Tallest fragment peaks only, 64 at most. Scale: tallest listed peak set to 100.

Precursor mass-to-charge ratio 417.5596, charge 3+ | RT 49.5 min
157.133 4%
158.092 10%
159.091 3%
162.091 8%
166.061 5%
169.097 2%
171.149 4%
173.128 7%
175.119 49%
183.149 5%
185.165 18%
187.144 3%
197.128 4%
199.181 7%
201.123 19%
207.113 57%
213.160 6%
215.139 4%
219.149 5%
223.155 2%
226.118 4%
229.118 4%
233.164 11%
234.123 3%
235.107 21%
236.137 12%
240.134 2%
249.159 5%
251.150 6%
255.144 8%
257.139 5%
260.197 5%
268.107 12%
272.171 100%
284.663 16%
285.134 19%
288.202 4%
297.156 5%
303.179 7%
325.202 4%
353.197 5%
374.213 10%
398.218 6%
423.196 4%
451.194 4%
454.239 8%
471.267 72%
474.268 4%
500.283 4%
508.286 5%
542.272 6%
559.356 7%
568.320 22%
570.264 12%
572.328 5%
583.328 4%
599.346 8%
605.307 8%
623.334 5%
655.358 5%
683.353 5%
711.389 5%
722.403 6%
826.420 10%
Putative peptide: FHLDGIPPAQR (very strong)
Formula: C57H87N17O15
Calculated monoisotopic mass: 1249.6568 Da
Error: +0.2 ppm
Share of listed intensity explained: 39%
Backbone bonds with an ion: 8 of 10
Measured neutral mass: 1249.657 Da
Residues the ladder does not order: F1-H2, D4-G5
Peak annotations:
158.092 y1-NH3+
175.119 y1+
236.137 y4++
257.139 a2+
284.663 y5++
285.134 b2+
297.156 internal PAQ
303.179 y2+
374.213 y3+
398.218 b3+
423.196 internal HLDG
454.239 y4-NH3+
471.267 y4+
542.272 a5+
568.320 y5+
570.264 b5+
655.358 a6+
683.353 b6+

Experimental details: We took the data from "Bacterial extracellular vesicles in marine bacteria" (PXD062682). Survey of bacterial extracellular vesicles (BEVs) in surface waters along a South Pacific Ocean transect, comparing BEV protein cargo with the cellular metaproteome across oceanic provinces (upwelling, transition, gyre, western region). The sample: organism: marine metagenome; setting: surface seawater, about 6 m depth, South Pacific Ocean. Cleavage enzyme: trypsin. Fragmentation: HCD; instrument: Q Exactive HF.